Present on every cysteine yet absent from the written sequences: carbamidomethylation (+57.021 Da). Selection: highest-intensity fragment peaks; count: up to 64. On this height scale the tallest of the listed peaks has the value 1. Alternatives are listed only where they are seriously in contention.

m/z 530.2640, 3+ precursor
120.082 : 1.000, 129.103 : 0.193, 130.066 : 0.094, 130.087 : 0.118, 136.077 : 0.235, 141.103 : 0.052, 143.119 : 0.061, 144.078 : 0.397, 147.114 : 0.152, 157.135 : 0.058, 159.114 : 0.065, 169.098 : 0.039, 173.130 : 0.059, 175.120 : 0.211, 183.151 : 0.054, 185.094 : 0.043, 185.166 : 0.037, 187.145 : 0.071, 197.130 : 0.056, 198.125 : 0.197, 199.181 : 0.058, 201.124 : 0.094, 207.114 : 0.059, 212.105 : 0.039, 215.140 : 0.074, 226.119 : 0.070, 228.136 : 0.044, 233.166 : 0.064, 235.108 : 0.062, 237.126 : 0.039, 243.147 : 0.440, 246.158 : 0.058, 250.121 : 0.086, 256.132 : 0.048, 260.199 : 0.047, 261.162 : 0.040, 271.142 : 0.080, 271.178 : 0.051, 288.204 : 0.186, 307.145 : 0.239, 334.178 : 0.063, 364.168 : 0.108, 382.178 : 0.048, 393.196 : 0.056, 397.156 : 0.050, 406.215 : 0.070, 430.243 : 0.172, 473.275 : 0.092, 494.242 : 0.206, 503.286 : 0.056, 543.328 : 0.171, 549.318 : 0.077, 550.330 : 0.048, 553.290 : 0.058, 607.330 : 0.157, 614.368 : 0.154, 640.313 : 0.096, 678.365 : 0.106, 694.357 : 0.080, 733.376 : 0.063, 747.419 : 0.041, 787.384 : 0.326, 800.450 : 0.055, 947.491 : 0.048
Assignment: YGILDDSFALTM[Oxidation]AR (prob. 99%)
Modified residues: oxidation on M12; Molecular formula: C70H109N17O23S; Calculated mass: 1587.7603 Da; Error: +6.2 ppm; Explained intensity: 35%; Bond coverage: 7 of 13; Neutral mass: 1587.770 Da; Stretches of unproven order: Y1-I3, L4-F8
Fragment assignments: 175.120 = y1+ +R; 246.158 = y2+ +A; 393.196 = y3+ +M[Oxidation]; 494.242 = y4+ +T; 607.330 = y5+ +L; 678.365 = y6+ +A; 334.178 = b3+ +YGI; 430.243 = y4-CH4SO+; 543.328 = y5-CH4SO+; 614.368 = y6-CH4SO+; 120.082 = immonium F; 136.077 = immonium Y

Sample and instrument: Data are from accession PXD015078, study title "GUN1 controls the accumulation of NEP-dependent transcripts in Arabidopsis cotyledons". The specimen is from Arabidopsis thaliana. The peptides come from proteins digested with trypsin. The instrument was Q Exactive.